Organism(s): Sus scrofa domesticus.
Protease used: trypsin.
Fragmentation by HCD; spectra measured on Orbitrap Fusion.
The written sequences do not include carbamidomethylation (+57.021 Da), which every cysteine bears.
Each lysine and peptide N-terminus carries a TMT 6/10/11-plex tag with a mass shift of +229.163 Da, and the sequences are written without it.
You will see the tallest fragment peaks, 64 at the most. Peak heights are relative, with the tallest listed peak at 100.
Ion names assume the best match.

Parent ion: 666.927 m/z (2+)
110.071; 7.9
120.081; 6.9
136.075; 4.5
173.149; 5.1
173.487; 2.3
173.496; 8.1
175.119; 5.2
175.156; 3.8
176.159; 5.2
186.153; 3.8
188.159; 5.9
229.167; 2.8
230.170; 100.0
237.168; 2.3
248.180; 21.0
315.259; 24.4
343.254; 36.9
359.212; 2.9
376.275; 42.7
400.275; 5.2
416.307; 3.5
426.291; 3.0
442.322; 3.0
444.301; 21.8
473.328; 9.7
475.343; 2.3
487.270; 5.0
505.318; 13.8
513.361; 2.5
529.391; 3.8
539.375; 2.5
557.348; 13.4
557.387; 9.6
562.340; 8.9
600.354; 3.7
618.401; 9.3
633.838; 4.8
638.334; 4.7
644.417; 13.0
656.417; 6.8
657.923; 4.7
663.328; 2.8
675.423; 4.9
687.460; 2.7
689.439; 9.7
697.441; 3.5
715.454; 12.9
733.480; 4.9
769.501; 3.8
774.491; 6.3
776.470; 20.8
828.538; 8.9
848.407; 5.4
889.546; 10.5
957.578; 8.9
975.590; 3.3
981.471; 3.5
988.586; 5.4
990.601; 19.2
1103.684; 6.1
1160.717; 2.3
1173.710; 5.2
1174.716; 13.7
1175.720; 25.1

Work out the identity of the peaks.
376.275: y1; 505.318: y2; 618.401: y3; 689.439: y4; 776.470: y5; 889.546: y6; 990.601: y7; 343.254: b1; 444.301: b2; 557.387: b3; 644.417: b4; 715.454: b5; 828.538: b6; 957.578: b7; 426.291: b2-H2O; 539.375: b3-H2O; 697.441: b5-H2O; 315.259: a1; 416.307: a2; 529.391: a3; 687.460: a5; 657.923: p-H2O++; 230.170: whole tag

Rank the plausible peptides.
LTISALEK 0.99
Looks chimeric with: IVDVIGEK, 2+, precursor 665.92. Ions: 442.322: b2; 557.348: b3; 562.340: y3; 656.417: b4; 675.423: y4; 769.501: b5; 774.491: y5; 988.586: y7